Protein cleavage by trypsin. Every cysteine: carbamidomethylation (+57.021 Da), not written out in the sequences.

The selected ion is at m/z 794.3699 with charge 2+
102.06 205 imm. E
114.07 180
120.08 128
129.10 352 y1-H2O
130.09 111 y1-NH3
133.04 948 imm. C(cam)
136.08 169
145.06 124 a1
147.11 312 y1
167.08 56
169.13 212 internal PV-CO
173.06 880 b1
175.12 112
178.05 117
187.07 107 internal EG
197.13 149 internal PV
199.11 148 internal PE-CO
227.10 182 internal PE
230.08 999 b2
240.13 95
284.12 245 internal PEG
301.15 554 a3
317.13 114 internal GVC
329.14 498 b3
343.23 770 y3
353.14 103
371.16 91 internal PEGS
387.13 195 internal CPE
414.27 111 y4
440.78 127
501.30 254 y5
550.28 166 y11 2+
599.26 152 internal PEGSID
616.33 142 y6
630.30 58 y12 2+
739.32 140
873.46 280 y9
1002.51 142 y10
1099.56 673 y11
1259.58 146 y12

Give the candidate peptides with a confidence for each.
(carb)-EGVCPEGSIDSAPVK
Probability correct: 0.90